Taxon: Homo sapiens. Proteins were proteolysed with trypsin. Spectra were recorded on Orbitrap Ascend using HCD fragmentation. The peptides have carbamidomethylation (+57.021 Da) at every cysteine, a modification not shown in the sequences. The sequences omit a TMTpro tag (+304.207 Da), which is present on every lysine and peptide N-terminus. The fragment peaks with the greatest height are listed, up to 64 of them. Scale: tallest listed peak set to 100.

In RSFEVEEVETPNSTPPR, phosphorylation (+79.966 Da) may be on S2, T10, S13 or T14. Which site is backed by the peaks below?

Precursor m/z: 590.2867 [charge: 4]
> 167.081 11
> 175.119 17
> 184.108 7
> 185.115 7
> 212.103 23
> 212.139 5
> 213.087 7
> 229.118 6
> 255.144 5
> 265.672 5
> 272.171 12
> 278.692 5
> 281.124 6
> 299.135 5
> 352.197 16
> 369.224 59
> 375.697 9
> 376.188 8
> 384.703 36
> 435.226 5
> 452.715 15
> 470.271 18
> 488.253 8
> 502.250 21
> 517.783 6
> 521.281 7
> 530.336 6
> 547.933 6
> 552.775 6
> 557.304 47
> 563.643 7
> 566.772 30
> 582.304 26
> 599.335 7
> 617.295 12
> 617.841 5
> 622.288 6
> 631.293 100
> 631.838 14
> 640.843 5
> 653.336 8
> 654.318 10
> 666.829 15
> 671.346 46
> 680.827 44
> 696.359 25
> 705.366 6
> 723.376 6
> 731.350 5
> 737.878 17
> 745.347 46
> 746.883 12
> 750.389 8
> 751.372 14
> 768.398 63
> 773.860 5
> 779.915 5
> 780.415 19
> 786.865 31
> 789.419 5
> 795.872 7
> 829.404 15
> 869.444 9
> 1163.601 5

It is on S2, making the peptide RS[+79.9663]FEVEEVETPNSTPPR. b7++ at 631.293, b8++ at 680.827 and b9++ at 745.347: consistent with S2, not with T10. For y5+ at 557.304, b7++ at 631.293 and y7+ at 768.398, S2 gives a match and placement on S13 gives none. Take y5+ at 557.304, b7++ at 631.293 and y7+ at 768.398: this evidence fits S2 and not T14.

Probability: 0.99
Annotation: 175.119 is y1+; 184.108 is internal PN-CO; 185.115 is y3++; 212.103 is internal PN; 229.118 is internal EV; 255.144 is y2-NH3+; 265.672 is b2-H3PO4++; 272.171 is y2+; 281.124 is internal PNS-H2O; 299.135 is internal PNS; 352.197 is y3-NH3+; 369.224 is y3+; 375.697 is y7-H2O++; 376.188 is y7-NH3++; 384.703 is y7++; 435.226 is y8++; 452.715 is b4++; 470.271 is y4+; 502.250 is b5++; 517.783 is b6-H3PO4++; 530.336 is b2-H3PO4+; 557.304 is y5+; 566.772 is b6++; 582.304 is b7-H3PO4++; 622.288 is b7-H2O++; 631.293 is b7++; 631.838 is b8-H3PO4++; 653.336 is y6-H2O+; 654.318 is y6-NH3+; 671.346 is y6+; 680.827 is b8++; 696.359 is b9-H3PO4++; 745.347 is b9++; 746.883 is b10-H3PO4++; 750.389 is y7-H2O+; 751.372 is y7-NH3+; 768.398 is y7+; 786.865 is b10-H2O++; 795.872 is b10++; 869.444 is y8+; 1163.601 is b7-H3PO4+